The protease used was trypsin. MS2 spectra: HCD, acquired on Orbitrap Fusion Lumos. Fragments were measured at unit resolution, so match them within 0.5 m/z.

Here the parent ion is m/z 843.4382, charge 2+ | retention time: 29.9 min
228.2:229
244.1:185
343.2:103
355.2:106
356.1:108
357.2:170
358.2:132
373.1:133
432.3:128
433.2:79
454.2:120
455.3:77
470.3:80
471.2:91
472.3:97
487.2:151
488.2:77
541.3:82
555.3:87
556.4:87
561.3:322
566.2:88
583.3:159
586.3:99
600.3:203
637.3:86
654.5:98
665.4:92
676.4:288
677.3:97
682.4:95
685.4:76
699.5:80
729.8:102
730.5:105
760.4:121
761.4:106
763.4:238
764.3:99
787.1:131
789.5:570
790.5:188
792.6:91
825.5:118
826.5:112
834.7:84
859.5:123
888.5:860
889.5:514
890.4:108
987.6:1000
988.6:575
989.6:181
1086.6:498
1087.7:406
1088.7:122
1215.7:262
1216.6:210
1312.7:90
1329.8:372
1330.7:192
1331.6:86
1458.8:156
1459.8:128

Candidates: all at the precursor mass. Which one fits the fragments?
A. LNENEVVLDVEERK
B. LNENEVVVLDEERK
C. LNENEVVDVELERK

It's B: LNENEVVVLDEERK.

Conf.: high, 99%
Labelled peaks: 432.3: y3; 561.3: y4; 676.4: y5; 789.5: y6; 888.5: y7; 987.6: y8; 1086.6: y9; 1215.7: y10; 1329.8: y11; 665.4: y11²⁺; 1458.8: y12; 787.1: y13²⁺; 228.2: b2; 357.2: b3; 471.2: b4; 600.3: b5; 699.5: b6; 1312.7: y11-NH3; 454.2: b4-NH3; 583.3: b5-NH3; 682.4: b6-NH3; 834.7: parent-H2O²⁺; 677.3: y5 M+1; 790.5: y6 M+1; 889.5: y7 M+1; 988.6: y8 M+1; 1087.7: y9 M+1; 1216.6: y10 M+1; 1330.7: y11 M+1; 1459.8: y12 M+1